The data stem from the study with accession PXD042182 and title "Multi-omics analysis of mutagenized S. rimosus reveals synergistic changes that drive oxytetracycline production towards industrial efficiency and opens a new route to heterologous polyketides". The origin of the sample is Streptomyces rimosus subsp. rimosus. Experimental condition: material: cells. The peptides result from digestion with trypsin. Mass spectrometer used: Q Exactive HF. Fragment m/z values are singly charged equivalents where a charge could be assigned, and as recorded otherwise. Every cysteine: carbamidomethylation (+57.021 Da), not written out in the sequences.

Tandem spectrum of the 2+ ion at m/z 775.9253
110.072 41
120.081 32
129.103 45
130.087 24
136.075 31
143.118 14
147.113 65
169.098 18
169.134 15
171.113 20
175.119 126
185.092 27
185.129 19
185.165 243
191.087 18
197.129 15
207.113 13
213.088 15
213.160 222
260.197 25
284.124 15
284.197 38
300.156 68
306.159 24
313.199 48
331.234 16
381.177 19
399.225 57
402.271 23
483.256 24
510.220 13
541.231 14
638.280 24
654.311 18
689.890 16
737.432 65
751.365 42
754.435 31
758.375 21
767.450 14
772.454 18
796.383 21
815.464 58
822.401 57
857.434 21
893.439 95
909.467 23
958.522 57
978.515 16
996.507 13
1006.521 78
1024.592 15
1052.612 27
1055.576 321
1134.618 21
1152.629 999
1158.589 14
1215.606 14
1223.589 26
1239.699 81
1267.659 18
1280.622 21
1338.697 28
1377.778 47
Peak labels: 147.113 = y1, 260.197 = y2, 331.234 = y3, 402.271 = y4, 772.454 = y7, 958.522 = y9, 1055.576 = y10, 1152.629 = y11, 1267.659 = y12, 1338.697 = y13, 213.160 = b2, 284.197 = b3, 399.225 = b4, 129.103 = y1-H2O, 130.087 = y1-NH3, 1134.618 = y11-H2O, 185.165 = a2, 185.092 = internal-DP-CO, 185.129 = internal-LA, 213.088 = internal-DP, 284.124 = internal-ADP, 300.156 = internal-LAD, 381.177 = internal-ADPP, 510.220 = internal-PPGEE, 638.280 = internal-PPGEEQ, 654.311 = internal-PGEEQI
Peptide: VLADPPGEEQIAAIK
Assignment confidence: near certain
Molecular formula: C69H115N17O23; Error: +0.6 ppm; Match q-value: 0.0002; From protein: Guanosine-5'-triphosphate,3'-diphosphate pyrophosphatase (gppA1, A0ABY3Z4U9); Order not fixed by the main ion series: V1-L2, G7-E8, E9-I11